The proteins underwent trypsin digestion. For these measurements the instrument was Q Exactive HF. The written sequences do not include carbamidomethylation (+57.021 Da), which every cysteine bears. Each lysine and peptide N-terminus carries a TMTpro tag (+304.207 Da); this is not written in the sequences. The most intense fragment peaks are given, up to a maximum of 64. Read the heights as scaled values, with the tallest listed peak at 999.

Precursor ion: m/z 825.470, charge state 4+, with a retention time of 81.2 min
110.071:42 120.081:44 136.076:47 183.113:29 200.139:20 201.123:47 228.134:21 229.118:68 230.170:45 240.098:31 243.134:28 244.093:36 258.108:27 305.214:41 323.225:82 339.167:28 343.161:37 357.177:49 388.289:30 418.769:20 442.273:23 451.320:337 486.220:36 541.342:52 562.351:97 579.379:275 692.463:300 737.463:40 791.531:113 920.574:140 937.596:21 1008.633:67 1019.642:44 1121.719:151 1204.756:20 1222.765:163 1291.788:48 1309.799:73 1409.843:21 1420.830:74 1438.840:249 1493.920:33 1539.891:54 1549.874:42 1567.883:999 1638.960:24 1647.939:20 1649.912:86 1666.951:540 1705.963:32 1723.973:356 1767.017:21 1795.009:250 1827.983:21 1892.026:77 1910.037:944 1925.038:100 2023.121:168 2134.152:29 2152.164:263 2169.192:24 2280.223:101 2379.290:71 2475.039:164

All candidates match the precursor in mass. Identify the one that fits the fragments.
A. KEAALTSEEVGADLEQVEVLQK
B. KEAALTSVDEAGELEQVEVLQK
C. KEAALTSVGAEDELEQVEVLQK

A fits best. How many b and y ions does each candidate match? 21 for A, 17 for B and 16 for C.

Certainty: 99%
Explained peaks: y1+ at 451.320, y2+ at 579.379, y3+ at 692.463, y4+ at 791.531, y5+ at 920.574, y6+ at 1019.642, b3+ at 937.596, b4+ at 1008.633, b5+ at 1121.719, b6+ at 1222.765, b7+ at 1309.799, b8+ at 1438.840, b9+ at 1567.883, b10+ at 1666.951, b11+ at 1723.973, b12+ at 1795.009, b13+ at 1910.037, b14+ at 2023.121, b15+ at 2152.164, b16+ at 2280.223, b17+ at 2379.290, y2-NH3+ at 562.351, b6-H2O+ at 1204.756, b7-H2O+ at 1291.788, b8-H2O+ at 1420.830, b9-H2O+ at 1549.874, b10-NH3+ at 1649.912, b11-H2O+ at 1705.963, b13-H2O+ at 1892.026, b15-H2O+ at 2134.152, a9+ at 1539.891, a10+ at 1638.960, a12+ at 1767.017, int QV-CO at 200.139, int EV-CO at 201.123, int QV at 228.134, int EV at 229.118, int EQ-H2O at 240.098, int LE at 243.134, int GAD at 244.093, int EQ at 258.108, int EQV-H2O at 339.167, int VGAD at 343.161, int EQV at 357.177, int DLEQ at 486.220, cleaved tag at 305.214